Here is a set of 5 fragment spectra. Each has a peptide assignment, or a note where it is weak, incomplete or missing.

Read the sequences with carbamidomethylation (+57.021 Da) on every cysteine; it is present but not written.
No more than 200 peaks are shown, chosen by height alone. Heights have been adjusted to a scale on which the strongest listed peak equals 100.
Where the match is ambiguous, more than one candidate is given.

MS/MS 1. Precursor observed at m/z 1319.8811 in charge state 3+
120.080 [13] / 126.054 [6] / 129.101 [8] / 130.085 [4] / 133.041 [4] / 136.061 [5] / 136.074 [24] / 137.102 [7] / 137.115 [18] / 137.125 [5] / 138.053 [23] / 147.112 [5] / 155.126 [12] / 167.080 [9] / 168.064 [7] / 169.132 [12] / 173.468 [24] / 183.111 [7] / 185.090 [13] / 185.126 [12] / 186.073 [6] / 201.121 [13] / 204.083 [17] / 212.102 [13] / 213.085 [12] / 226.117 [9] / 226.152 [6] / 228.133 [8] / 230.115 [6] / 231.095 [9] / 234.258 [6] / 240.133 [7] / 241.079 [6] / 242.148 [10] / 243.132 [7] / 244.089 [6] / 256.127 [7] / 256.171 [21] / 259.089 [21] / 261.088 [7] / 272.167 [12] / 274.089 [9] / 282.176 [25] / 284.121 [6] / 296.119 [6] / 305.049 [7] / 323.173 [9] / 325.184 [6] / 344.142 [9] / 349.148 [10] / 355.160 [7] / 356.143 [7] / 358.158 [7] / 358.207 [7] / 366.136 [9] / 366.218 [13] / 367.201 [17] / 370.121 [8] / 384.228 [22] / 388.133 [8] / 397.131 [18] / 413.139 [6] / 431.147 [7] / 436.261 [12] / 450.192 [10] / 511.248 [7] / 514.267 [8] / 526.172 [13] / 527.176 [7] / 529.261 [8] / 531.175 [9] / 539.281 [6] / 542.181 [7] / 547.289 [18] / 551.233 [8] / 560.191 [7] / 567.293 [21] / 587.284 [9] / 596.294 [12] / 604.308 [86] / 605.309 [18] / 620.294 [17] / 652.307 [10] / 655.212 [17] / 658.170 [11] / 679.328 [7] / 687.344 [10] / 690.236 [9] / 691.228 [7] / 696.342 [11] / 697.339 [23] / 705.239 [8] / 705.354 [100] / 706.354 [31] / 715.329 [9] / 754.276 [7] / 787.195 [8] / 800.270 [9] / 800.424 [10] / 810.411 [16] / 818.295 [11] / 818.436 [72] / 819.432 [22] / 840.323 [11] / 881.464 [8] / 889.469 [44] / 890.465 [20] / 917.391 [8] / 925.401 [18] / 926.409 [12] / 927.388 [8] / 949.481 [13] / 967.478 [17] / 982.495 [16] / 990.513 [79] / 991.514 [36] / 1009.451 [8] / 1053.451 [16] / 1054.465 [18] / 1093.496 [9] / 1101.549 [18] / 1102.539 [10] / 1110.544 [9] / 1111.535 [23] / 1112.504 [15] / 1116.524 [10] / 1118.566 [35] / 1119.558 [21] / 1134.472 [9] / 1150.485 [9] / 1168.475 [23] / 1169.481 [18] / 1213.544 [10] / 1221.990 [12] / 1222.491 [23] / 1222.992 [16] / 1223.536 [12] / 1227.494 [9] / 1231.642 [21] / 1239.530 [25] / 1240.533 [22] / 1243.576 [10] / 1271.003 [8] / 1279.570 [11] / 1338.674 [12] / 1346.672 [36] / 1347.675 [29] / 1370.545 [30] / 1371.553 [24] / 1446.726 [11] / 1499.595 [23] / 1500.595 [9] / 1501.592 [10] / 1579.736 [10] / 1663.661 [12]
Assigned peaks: 120.080 is y2-17^2 | 136.074 is imm Y | 137.115 is y1-18 | 155.126 is y1 | 185.126 is internal AL | 231.095 is internal EE-28 | 241.079 is internal EE-18 | 242.148 is internal LQ | 243.132 is internal EL | 244.089 is internal EN | 256.171 is y2 | 259.089 is internal EE | 261.088 is internal ME | 323.173 is b3 | 344.142 is internal EVD | 349.148 is internal GYQ | 358.158 is internal EEV | 366.218 is y3-18 | 367.201 is y3-17 | 370.121 is internal EEE-18 | 384.228 is y3 | 388.133 is internal EEE | 436.261 is b4 | 450.192 is internal TGYQ | 529.261 is y4-18 | 547.289 is y4 | 567.293 is b5 | 587.284 is y5-17 | 604.308 is y5 | 605.309 is y5 13C | 679.328 is b6-17 | 687.344 is y6-18 | 696.342 is b6 | 705.354 is y6 | 706.354 is y6 13C | 800.424 is y7-18 | 818.436 is y7 | 819.432 is y7 13C | 889.469 is y8 | 890.465 is y8 13C | 925.401 is b8 | 926.409 is b8 13C | 990.513 is y9 | 991.514 is y9 13C | 1053.451 is b9 | 1054.465 is b9 13C | 1101.549 is y10-17 | 1102.539 is y10-17 13C | 1118.566 is y10 | 1119.558 is y10 13C | 1150.485 is b10-18 | 1168.475 is b10 | 1169.481 is b10 13C | 1222.491 is b11-17 | 1231.642 is y11 | 1239.530 is b11 | 1240.533 is b11 13C | 1346.672 is y12 | 1347.675 is y12 13C | 1370.545 is b12 | 1371.553 is b12 13C | 1499.595 is b13 | 1500.595 is b13 13C | 1501.592 is b13 13C2
Best candidate: K[Label:13C(6)15N(2)]GELMENDQDAMEYS[Phospho]S[Phospho]EEEEVDLQTALTGYQTK[Label:13C(6)15N(2)] (high)
Backbone bonds with an ion: 22 of 32 | From protein: Probable ATP-dependent RNA helicase DDX46 (DDX46, Q7L014) | Residues the ladder does not order: K1-E3, N7-D8, Y14-V21

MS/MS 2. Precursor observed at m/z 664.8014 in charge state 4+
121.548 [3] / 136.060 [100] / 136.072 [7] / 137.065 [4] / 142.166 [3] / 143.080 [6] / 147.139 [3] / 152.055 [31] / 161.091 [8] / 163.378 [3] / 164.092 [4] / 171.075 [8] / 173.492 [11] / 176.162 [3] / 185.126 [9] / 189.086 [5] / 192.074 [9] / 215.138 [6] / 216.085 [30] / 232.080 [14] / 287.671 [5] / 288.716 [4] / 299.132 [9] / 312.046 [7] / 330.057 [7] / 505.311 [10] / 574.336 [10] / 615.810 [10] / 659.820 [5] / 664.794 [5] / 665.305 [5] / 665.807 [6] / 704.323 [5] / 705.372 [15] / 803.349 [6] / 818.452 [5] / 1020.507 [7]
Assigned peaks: no ion series assigned
Best candidate: unassigned

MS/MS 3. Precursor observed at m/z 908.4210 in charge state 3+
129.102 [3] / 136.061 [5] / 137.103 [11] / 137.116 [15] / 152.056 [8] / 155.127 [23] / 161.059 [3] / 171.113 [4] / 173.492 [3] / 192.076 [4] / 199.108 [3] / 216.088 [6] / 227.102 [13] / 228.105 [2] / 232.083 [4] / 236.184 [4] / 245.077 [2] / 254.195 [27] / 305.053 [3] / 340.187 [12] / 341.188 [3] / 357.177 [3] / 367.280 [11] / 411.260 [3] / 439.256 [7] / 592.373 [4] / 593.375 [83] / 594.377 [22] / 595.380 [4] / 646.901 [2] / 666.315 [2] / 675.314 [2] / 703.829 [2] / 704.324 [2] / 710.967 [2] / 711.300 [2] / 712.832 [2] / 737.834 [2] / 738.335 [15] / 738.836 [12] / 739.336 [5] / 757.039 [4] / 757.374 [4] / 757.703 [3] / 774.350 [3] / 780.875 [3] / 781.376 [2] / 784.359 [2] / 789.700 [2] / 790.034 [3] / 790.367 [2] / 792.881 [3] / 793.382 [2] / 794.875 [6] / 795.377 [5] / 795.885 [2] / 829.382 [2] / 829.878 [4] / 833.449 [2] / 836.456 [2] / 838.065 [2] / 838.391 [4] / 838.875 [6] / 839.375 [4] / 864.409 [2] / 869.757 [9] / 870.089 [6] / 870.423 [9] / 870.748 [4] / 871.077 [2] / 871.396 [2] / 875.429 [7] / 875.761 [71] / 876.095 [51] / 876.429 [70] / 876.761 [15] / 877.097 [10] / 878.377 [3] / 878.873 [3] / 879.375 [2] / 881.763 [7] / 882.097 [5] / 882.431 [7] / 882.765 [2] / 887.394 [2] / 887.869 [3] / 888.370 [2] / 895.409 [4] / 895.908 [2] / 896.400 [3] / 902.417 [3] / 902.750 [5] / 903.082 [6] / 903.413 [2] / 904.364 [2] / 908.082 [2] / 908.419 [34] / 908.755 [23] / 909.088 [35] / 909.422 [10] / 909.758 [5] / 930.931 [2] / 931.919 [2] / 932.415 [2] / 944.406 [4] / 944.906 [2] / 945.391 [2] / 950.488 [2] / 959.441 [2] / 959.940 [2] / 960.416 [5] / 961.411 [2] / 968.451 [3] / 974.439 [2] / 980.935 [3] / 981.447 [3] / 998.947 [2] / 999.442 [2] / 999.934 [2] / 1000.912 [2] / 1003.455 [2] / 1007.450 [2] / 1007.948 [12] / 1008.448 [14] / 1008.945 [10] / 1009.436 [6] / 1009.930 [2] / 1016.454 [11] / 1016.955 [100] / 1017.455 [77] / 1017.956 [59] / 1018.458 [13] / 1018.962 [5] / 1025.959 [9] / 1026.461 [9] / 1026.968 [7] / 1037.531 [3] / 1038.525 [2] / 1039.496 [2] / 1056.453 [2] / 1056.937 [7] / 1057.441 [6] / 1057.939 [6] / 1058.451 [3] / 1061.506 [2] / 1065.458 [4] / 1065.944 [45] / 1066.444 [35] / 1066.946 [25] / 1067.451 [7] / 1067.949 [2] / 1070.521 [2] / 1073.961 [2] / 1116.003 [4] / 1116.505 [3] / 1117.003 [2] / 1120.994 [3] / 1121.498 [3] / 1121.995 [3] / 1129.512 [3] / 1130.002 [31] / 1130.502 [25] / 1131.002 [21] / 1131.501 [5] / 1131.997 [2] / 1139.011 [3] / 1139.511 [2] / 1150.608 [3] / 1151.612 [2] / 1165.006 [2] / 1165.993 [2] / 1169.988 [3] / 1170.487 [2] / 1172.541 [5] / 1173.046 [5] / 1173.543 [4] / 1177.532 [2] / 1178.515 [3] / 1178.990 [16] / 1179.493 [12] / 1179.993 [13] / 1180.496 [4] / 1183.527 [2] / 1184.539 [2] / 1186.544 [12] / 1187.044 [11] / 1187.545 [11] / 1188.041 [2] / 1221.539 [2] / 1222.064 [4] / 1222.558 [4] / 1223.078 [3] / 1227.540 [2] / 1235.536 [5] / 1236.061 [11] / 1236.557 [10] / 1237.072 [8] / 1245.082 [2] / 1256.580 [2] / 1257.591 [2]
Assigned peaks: 137.116 is y1-18 | 155.127 is y1 | 171.113 is b2 | 199.108 is internal PE-28 | 227.102 is internal PE | 228.105 is internal PE 13C | 236.184 is y2-18 | 245.077 is internal DE | 254.195 is y2 | 340.187 is internal PEI | 341.188 is internal PEI 13C | 357.177 is b4 | 367.280 is y3 | 439.256 is internal PEIV | 593.375 is y5 | 594.377 is y5 13C | 595.380 is y5 13C2 | 666.315 is b12-18^2 | 675.314 is b12^2 | 703.829 is b13^2 | 704.324 is b13^2 13C | 738.335 is b14-98^2 | 738.836 is b14-98^2 13C | 739.336 is b14-98^2 13C2 | 794.875 is b15-98^2 | 795.377 is b15-98^2 13C | 795.885 is b15-98^2 13C2 | 833.449 is y16-98^2 | 836.456 is y8 | 838.391 is b16-98^2 | 875.761 is parent-98^3 | 876.095 is parent-98^3 13C | 876.429 is parent-98^3 13C2 | 876.761 is parent-98^3 13C3 | 878.377 is b16-18^2 | 878.873 is b16-18^2 13C | 879.375 is b16-18^2 13C2 | 887.394 is b16^2 | 895.409 is b17-98^2 | 895.908 is b17-98^2 13C | 896.400 is b17-98^2 13C2 | 902.417 is parent-18^3 | 902.750 is parent-18^3 13C | 903.082 is parent-18^3 13C2 | 903.413 is parent-18^3 13C3 | 908.419 is parent^3 | 908.755 is parent^3 13C | 909.088 is parent^3 13C2 | 909.422 is parent^3 13C3 | 930.931 is b18-98^2 | 944.406 is b17^2 | 944.906 is b17^2 13C | 950.488 is y9 | 959.441 is b19-98^2 | 959.940 is b19-98^2 13C | 1016.955 is b20-98^2 | 1017.455 is b20-98^2 13C | 1017.956 is b20-98^2 13C2 | 1018.458 is b20-98^2 13C3 | 1037.531 is y10 | 1038.525 is y10 13C | 1056.937 is b20-18^2 | 1057.441 is b20-18^2 13C | 1057.939 is b20-18^2 13C2 | 1058.451 is b20-18^2 13C3 | 1065.944 is b20^2 | 1066.444 is b20^2 13C | 1066.946 is b20^2 13C2 | 1067.451 is b20^2 13C3 | 1070.521 is y20-98^2 | 1130.002 is b22-98^2 | 1130.502 is b22-98^2 13C | 1131.002 is b22-98^2 13C2 | 1131.501 is b22-98^2 13C3 | 1150.608 is y11 | 1151.612 is y11 13C | 1169.988 is b22-18^2 | 1170.487 is b22-18^2 13C | 1178.990 is b22^2 | 1179.493 is b22^2 13C | 1179.993 is b22^2 13C2 | 1180.496 is b22^2 13C3 | 1183.527 is b11 | 1184.539 is b11 13C | 1186.544 is b23-98^2 | 1187.044 is b23-98^2 13C | 1187.545 is b23-98^2 13C2 | 1188.041 is b23-98^2 13C3 | 1235.536 is b23^2 | 1256.580 is y24-98^2
Best candidate: LGADESEEEGR[Label:13C(6)15N(4)]R[Label:13C(6)15N(4)]GS[Phospho]LSNAGDPEIVK[Label:13C(6)15N(2)] (high) / LGADES[Phospho]EEEGR[Label:13C(6)15N(4)]R[Label:13C(6)15N(4)]GSLSNAGDPEIVK[Label:13C(6)15N(2)] (very low)
Backbone bonds with an ion: 13 of 24 | From protein: Nardilysin (NRDC, O43847) | Residues the ladder does not order: L1-G2, A3-D4, E5-R11, A18-D20, P21-E22

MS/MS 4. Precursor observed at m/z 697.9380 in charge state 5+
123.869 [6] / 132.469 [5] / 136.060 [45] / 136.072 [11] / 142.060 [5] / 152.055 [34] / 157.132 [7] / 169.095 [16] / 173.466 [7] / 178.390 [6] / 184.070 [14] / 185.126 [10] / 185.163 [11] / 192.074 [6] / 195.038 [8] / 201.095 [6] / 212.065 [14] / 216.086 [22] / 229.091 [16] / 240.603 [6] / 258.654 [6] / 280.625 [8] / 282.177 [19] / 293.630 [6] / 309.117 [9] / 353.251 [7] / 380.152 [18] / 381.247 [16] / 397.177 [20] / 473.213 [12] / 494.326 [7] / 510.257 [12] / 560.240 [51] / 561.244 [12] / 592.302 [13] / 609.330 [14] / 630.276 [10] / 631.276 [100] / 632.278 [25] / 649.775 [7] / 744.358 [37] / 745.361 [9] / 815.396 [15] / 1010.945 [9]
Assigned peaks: no ion series assigned
Best candidate: no reliable match

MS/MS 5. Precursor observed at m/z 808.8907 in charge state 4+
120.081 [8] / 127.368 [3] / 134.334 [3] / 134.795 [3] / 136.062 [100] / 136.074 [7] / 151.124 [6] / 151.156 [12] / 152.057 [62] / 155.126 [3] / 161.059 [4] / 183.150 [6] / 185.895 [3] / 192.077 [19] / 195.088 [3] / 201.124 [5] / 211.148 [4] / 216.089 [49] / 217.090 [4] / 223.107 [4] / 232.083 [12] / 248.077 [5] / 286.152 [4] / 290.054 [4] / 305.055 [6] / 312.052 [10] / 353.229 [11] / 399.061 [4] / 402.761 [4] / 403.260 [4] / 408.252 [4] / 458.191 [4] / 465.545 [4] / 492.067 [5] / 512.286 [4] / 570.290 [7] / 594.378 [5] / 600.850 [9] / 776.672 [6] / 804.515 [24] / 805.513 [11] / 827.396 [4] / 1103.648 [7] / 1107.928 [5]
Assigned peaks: no ion series assigned
Best candidate: not identified

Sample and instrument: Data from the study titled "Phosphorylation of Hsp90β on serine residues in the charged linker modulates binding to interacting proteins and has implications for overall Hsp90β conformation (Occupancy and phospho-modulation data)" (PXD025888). Biological source: Homo sapiens. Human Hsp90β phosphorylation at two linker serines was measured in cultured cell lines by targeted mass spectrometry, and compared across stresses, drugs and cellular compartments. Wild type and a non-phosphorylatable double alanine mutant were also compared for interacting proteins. Spectra were acquired on Orbitrap Fusion.